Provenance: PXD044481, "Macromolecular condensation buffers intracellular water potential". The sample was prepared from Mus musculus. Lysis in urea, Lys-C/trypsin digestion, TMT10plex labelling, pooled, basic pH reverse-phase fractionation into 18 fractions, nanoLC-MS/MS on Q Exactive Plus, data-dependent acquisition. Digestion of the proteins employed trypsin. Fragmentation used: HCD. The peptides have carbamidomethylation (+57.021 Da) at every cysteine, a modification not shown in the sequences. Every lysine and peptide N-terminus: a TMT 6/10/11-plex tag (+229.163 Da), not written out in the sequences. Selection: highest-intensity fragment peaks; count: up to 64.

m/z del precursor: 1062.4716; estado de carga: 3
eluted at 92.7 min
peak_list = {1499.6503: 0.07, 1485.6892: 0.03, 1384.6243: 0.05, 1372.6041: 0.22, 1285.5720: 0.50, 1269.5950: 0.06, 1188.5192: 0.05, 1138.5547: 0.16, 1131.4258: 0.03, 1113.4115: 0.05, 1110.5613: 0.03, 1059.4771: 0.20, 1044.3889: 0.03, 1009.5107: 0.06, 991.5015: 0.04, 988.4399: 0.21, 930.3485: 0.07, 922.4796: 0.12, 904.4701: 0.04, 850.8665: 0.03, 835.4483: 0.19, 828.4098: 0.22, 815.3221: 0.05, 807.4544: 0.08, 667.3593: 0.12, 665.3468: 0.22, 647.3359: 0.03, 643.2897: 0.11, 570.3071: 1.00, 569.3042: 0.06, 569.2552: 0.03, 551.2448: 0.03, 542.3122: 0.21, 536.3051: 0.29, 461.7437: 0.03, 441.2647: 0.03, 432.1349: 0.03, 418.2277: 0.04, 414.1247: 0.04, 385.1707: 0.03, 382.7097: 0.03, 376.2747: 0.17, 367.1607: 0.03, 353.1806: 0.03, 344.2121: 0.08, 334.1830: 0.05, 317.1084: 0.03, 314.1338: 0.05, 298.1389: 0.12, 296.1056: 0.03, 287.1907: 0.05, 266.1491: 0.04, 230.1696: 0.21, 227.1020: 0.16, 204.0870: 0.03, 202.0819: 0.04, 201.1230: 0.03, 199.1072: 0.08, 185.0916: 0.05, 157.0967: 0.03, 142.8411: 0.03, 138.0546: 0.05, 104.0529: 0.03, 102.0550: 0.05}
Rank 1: GGPEPPASSEMDDNSLSPEACYECK
Match probability: 99%
PTMs: only the fixed ones; Chemical formula: C126[13C]8H207N31[15N]2O50S3; Backbone bonds with an ion: 22 of 24; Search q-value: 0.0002; Taxon: Mus musculus
Explained peaks: immonium E 102.0550 | immonium M 104.0529 | internal SP-CO 157.0967 | internal SP 185.0916 | internal PE-CO 199.1072 | internal SL 201.1230 | internal NS 202.0819 | internal PE 227.1020 | tag ion 230.1696 | internal PPA 266.1491 | b1 287.1907 | internal PEA 298.1389 | internal SPE 314.1338 | internal DNS 317.1084 | b2 344.2121 | internal PPAS 353.1806 | y1 376.2747 | internal SPEA 385.1707 | internal DDNS 432.1349 | b3 441.2647 | y2 536.3051 | a4 542.3122 | internal PPASSE 569.2552 | b4 570.3071 | y8++ 643.2897 | y3-H2O 647.3359 | y3 665.3468 | b5 667.3593 | a7 807.4544 | y4 828.4098 | b7 835.4483 | b8-H2O 904.4701 | b8 922.4796 | y5 988.4399 | b9-H2O 991.5015 | b9 1009.5107 | y6 1059.4771 | a10 1110.5613 | b10 1138.5547 | y7 1188.5192 | b11 1269.5950 | y8 1285.5720 | y9 1372.6041 | b12 1384.6243 | y10 1485.6892 | b13 1499.6503